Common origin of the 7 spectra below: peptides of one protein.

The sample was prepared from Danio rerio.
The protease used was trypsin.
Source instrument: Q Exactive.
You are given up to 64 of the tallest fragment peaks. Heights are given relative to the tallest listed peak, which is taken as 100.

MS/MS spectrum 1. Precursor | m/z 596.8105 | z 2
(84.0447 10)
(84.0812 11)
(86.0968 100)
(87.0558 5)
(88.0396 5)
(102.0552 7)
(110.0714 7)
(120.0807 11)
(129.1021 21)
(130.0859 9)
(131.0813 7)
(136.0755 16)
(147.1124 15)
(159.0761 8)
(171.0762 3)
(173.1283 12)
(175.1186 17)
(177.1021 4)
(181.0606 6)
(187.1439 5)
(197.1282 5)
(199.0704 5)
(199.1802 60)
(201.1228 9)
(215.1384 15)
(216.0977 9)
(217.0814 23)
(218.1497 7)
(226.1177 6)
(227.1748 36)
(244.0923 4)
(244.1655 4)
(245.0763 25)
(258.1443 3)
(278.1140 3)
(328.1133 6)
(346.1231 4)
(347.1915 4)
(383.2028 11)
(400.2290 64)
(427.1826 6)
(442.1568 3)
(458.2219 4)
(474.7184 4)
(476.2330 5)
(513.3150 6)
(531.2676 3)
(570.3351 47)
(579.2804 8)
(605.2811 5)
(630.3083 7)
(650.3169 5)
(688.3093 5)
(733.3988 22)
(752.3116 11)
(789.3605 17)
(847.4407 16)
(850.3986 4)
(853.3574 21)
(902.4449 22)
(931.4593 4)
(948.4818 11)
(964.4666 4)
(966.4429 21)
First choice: LLLTM(+15.99)EEEAK [0.99]
Peak annotations: [(147.1124, "y1"), (218.1497, "y2"), (347.1915, "y3"), (476.2330, "y4"), (605.2811, "y5"), (752.3116, "y6"), (853.3574, "y7"), (427.1826, "y7^2+"), (966.4429, "y8"), (227.1748, "b2"), (129.1021, "y1-H2O"), (130.0859, "y1-NH3"), (201.1228, "y2-NH3"), (458.2219, "y4-H2O"), (688.3093, "y6-CH4SO"), (789.3605, "y7-CH4SO"), (902.4449, "y8-CH4SO"), (474.7184, "y8-H2O^2+"), (570.3351, "b5-H2O"), (199.1802, "a2"), (187.1439, "internal-LT-CO"), (197.1282, "internal-LT-H2O"), (215.1384, "internal-LT"), (84.0447, "E-H2O immonium"), (84.0812, "K-NH3 immonium"), (86.0968, "L/I immonium"), (102.0552, "E immonium")]
Probable co-eluting peptide: DETNYGIPQR, 2+, precursor 596.78. Ions: y1 175.1186, b2 245.0763, b3 346.1231, y3 400.2290, y4 513.3150, y6 733.3988, y7 847.4407, y8 948.4818

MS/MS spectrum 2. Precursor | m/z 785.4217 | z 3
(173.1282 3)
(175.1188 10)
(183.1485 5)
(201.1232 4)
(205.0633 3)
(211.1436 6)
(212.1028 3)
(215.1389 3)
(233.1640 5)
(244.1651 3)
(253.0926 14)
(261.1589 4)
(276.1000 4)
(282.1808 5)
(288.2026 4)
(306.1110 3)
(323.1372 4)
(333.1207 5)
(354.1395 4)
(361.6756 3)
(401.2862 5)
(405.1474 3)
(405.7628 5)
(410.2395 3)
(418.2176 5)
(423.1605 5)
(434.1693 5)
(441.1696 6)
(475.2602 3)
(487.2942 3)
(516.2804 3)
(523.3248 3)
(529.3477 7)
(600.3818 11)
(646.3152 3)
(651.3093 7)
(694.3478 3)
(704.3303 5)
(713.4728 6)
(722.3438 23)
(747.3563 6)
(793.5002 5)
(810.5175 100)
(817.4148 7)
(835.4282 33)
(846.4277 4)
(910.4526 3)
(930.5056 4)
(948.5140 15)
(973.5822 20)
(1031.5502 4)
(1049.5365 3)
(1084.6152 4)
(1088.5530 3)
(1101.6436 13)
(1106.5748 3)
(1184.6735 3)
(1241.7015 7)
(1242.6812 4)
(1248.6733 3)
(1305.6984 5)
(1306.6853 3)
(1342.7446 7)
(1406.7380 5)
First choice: DHTSPLALITGM(+15.99)QYPLAQLIR [0.99]
Peak annotations: [(175.1188, "y1"), (288.2026, "y2"), (401.2862, "y3"), (529.3477, "y4"), (600.3818, "y5"), (810.5175, "y7"), (405.7628, "y7^2+"), (973.5822, "y8"), (487.2942, "y8^2+"), (1101.6436, "y9"), (1248.6733, "y10"), (1305.6984, "y11"), (1406.7380, "y12"), (253.0926, "b2"), (354.1395, "b3"), (441.1696, "b4"), (651.3093, "b6"), (722.3438, "b7"), (361.6756, "b7^2+"), (835.4282, "b8"), (418.2176, "b8^2+"), (948.5140, "b9"), (1106.5748, "b11"), (1084.6152, "y9-NH3"), (1184.6735, "y10-CH4SO"), (1241.7015, "y11-CH4SO"), (1342.7446, "y12-CH4SO"), (423.1605, "b4-H2O"), (704.3303, "b7-H2O"), (817.4148, "b8-H2O"), (930.5056, "b9-H2O"), (1031.5502, "b10-H2O"), (516.2804, "b10-H2O^2+"), (694.3478, "a7"), (183.1485, "internal-PL-CO"), (205.0633, "internal-GM(+15.99)"), (211.1436, "internal-PL"), (215.1389, "internal-IT"), (276.1000, "internal-M(+15.99)Q"), (282.1808, "internal-PLA"), (306.1110, "internal-TGM(+15.99)"), (333.1207, "internal-GM(+15.99)Q"), (410.2395, "internal-PLAQ"), (434.1693, "internal-TGM(+15.99)Q"), (523.3248, "internal-PLAQL")]

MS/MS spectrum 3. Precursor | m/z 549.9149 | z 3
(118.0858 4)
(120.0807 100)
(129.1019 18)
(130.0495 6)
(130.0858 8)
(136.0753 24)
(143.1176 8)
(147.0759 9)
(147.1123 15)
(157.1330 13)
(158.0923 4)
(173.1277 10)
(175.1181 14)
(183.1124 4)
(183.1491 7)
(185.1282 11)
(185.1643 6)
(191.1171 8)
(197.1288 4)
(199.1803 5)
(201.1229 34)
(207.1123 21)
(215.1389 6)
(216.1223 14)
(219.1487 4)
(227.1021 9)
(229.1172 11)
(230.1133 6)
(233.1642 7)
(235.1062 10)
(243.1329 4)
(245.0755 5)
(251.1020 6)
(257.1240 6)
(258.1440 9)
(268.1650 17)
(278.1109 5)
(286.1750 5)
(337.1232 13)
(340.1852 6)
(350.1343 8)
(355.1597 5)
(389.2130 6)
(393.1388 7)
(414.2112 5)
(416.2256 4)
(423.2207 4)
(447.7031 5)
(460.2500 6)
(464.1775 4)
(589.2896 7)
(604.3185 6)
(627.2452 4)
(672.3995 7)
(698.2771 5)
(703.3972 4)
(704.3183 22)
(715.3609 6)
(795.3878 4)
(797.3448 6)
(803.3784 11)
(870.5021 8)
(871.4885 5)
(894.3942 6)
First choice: SFDYNAFVDEANQK [0.99]
Peak annotations: [(147.1123, "y1"), (389.2130, "y3"), (460.2500, "y4"), (589.2896, "y5"), (704.3183, "y6"), (803.3784, "y7"), (235.1062, "b2"), (350.1343, "b3"), (627.2452, "b5"), (698.2771, "b6"), (129.1019, "y1-H2O"), (130.0858, "y1-NH3"), (258.1440, "y2-NH3"), (207.1123, "a2"), (245.0755, "internal-DE"), (278.1109, "internal-YN"), (393.1388, "internal-DYN"), (464.1775, "internal-DYNA"), (120.0807, "F immonium"), (136.0753, "Y immonium")]

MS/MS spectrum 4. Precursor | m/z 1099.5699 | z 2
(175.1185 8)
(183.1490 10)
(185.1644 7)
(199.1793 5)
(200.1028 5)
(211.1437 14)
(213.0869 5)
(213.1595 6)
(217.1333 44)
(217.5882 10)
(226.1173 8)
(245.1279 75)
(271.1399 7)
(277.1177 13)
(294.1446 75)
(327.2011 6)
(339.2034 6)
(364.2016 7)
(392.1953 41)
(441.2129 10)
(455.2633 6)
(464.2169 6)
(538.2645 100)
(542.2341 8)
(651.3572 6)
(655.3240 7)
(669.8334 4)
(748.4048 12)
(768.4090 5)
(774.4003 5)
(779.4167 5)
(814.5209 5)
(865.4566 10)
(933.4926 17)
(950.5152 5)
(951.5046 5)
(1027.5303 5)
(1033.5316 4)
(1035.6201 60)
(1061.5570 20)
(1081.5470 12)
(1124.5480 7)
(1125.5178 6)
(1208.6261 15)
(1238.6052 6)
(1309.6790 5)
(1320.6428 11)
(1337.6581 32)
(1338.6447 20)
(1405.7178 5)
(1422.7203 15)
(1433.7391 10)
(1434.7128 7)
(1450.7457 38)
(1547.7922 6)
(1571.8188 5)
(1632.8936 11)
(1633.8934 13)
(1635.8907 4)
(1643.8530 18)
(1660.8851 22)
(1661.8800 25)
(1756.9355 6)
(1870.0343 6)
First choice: VLNANNGIHQFELPLPFFQ [0.99]
Peak annotations: [(294.1446, "y2"), (441.2129, "y3"), (538.2645, "y4"), (651.3572, "y5"), (748.4048, "y6"), (213.1595, "b2"), (327.2011, "b3"), (933.4926, "b9"), (1061.5570, "b10"), (1208.6261, "b11"), (1337.6581, "b12"), (1450.7457, "b13"), (1547.7922, "b14"), (774.4003, "b14^2+"), (1660.8851, "b15"), (277.1177, "y2-NH3"), (1320.6428, "b12-NH3"), (1643.8530, "b15-NH3"), (185.1644, "a2"), (1632.8936, "a15"), (183.1490, "internal-LP-CO"), (211.1437, "internal-LP"), (217.1333, "internal-PF-CO"), (245.1279, "internal-PF"), (392.1953, "internal-PFF"), (455.2633, "internal-PLPF"), (542.2341, "internal-HQFE"), (1633.8934, "a15 iso1"), (1661.8800, "b15 iso1")]

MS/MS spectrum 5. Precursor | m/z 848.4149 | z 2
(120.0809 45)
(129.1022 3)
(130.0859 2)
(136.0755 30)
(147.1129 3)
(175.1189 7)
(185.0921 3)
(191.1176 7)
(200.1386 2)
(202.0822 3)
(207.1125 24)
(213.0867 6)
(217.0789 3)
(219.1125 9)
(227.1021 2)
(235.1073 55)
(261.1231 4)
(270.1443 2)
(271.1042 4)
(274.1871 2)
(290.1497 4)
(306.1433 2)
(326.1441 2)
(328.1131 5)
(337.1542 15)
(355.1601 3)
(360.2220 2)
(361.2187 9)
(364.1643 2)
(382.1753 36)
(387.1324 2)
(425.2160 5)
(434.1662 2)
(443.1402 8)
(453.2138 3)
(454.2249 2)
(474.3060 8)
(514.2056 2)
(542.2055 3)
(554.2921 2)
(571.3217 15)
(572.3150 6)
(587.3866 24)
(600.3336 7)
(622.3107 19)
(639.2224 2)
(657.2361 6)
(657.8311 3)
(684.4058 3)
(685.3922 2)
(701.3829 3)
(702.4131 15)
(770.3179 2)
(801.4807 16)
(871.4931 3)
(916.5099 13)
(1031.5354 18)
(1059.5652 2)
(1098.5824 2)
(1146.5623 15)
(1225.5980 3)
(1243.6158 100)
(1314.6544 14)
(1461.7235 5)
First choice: YAFAPDDDVDILSVR [0.99]
Peak annotations: [(175.1189, "y1"), (274.1871, "y2"), (361.2187, "y3"), (474.3060, "y4"), (587.3866, "y5"), (702.4131, "y6"), (801.4807, "y7"), (916.5099, "y8"), (1031.5354, "y9"), (1146.5623, "y10"), (1243.6158, "y11"), (622.3107, "y11^2+"), (1314.6544, "y12"), (657.8311, "y12^2+"), (1461.7235, "y13"), (235.1073, "b2"), (382.1753, "b3"), (453.2138, "b4"), (684.4058, "y6-H2O"), (685.3922, "y6-NH3"), (1225.5980, "y11-H2O"), (364.1643, "b3-H2O"), (207.1125, "a2"), (425.2160, "a4"), (185.0921, "internal-PD-CO"), (191.1176, "internal-AF-CO"), (213.0867, "internal-PD"), (219.1125, "internal-AF"), (290.1497, "internal-AFA"), (328.1131, "internal-PDD"), (443.1402, "internal-PDDD"), (542.2055, "internal-PDDDV"), (657.2361, "internal-PDDDVD"), (120.0809, "F immonium"), (136.0755, "Y immonium")]
Probable co-eluting peptide: ETPEC(+57.02)LAYFGVSESTGLTPEQVK, 3+, precursor 848.07. Ions: y1 147.1129, y5 600.3336, y6 701.3829, y8 871.4931, y10 1059.5652

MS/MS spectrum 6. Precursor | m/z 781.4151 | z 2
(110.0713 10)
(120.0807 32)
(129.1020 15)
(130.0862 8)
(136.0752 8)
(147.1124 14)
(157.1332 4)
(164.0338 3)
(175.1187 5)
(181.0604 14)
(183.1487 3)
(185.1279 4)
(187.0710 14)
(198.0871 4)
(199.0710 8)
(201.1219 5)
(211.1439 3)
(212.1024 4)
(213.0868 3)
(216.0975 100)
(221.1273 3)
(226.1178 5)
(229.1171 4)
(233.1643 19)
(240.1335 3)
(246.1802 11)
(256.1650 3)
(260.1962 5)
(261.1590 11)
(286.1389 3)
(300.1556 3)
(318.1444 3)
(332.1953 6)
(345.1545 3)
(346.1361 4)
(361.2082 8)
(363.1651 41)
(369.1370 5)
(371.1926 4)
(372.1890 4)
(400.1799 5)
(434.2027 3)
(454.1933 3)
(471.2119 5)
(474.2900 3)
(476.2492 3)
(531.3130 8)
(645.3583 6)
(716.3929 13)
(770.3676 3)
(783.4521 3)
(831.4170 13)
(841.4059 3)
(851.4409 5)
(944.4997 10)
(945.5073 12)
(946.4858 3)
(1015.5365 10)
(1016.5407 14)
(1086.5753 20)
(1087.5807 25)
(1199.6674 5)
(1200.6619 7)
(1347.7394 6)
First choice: SQFIAALDANGLDVK [0.99]
Peak annotations: [(147.1124, "y1"), (246.1802, "y2"), (361.2082, "y3"), (474.2900, "y4"), (531.3130, "y5"), (645.3583, "y6"), (716.3929, "y7"), (831.4170, "y8"), (944.4997, "y9"), (1015.5365, "y10"), (1086.5753, "y11"), (1199.6674, "y12"), (216.0975, "b2"), (363.1651, "b3"), (476.2492, "b4"), (129.1020, "y1-H2O"), (130.0862, "y1-NH3"), (198.0871, "b2-H2O"), (199.0710, "b2-NH3"), (345.1545, "b3-H2O"), (346.1361, "b3-NH3"), (157.1332, "internal-IA-CO"), (185.1279, "internal-IA"), (187.0710, "internal-DA"), (201.1219, "internal-LD-CO"), (229.1171, "internal-LD"), (233.1643, "internal-FI-CO"), (256.1650, "internal-IAA"), (261.1590, "internal-FI"), (286.1389, "internal-GLD"), (300.1556, "internal-ALD"), (332.1953, "internal-FIA"), (371.1926, "internal-AALD"), (400.1799, "internal-NGLD"), (120.0807, "F immonium"), (1087.5807, "y11 iso1"), (1200.6619, "y12 iso1")]

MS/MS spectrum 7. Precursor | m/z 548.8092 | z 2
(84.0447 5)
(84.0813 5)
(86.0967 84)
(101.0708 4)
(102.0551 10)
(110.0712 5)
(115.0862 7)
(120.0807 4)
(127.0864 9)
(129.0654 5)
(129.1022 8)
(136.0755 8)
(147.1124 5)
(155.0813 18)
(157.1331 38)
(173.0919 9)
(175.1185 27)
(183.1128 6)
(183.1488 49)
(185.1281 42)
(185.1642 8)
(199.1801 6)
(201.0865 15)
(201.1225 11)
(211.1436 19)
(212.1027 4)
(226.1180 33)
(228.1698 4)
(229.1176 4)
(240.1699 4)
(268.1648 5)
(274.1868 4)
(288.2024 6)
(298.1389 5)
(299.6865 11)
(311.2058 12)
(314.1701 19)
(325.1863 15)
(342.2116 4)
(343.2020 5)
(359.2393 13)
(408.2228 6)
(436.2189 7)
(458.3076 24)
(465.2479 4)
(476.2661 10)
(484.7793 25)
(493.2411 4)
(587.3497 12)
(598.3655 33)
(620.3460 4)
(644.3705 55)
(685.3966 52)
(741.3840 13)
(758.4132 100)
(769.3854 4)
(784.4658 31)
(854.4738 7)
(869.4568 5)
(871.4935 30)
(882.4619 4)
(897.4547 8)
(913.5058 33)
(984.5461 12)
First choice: AGPLNGEVALR [0.99]
Peak annotations: [(175.1185, "y1"), (288.2024, "y2"), (359.2393, "y3"), (458.3076, "y4"), (587.3497, "y5"), (644.3705, "y6"), (758.4132, "y7"), (871.4935, "y8"), (484.7793, "y9^2+"), (129.0654, "b2"), (226.1180, "b3"), (342.2116, "y3-NH3"), (741.3840, "y7-NH3"), (854.4738, "y8-NH3"), (476.2661, "y9-NH3^2+"), (436.2189, "b5-NH3"), (493.2411, "b6-NH3"), (101.0708, "a2"), (127.0864, "internal-GP-CO"), (155.0813, "internal-GP"), (157.1331, "internal-AL-CO"), (183.1488, "internal-PL-CO"), (185.1281, "internal-AL"), (201.1225, "internal-EV-CO"), (211.1436, "internal-PL"), (229.1176, "internal-EV"), (268.1648, "internal-GPL"), (325.1863, "internal-PLN"), (84.0447, "E-H2O immonium"), (86.0967, "L/I immonium"), (102.0551, "E immonium")]

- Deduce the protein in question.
  Apolipoprotein Bb, tandem duplicate 1 isoform X1 (apobb.1, A0A8M2B7H0).